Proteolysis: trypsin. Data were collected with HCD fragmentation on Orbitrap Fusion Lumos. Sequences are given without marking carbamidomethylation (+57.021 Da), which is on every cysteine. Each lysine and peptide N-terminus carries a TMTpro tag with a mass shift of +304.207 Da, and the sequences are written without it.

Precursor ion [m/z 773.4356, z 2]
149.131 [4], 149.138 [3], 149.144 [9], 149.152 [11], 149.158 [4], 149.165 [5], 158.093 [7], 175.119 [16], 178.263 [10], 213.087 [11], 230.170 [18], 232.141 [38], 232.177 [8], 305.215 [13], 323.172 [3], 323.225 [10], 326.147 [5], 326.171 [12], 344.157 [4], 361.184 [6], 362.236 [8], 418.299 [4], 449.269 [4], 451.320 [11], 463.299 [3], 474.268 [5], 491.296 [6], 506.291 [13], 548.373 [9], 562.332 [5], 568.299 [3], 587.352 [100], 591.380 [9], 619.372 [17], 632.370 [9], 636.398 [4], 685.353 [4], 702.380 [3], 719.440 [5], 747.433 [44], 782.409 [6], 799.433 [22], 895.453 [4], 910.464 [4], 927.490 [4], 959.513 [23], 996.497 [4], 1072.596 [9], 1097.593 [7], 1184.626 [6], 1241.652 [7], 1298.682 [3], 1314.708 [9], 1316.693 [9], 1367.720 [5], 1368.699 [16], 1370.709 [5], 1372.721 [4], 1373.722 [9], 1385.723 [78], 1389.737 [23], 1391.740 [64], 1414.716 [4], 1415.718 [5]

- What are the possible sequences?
  GSGLQPDLIEGR (confidence 99%)

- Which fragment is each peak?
  y5 = 587.352 | b5 = 747.433 | y2 = 232.141 | b7 = 959.513 | y7 = 799.433 | b4 = 619.372 | y1 = 175.119 | b3 = 506.291 | whole tag = 305.215 | int. PDL = 326.171 | int. PD = 213.087 | a4 = 591.380 | b8 = 1072.596 | b1 = 362.236 | y10 = 1097.593 | y1-NH3 = 158.093 | y11 = 1184.626 | y3 = 361.184 | y7-NH3 = 782.409 | a5 = 719.440 | y4 = 474.268 | b2 = 449.269 | y3-NH3 = 344.157 | y6-NH3 = 685.353 | y8 = 927.490 | y8-NH3 = 910.464 | y6 = 702.380 | int. PDLIE = 568.299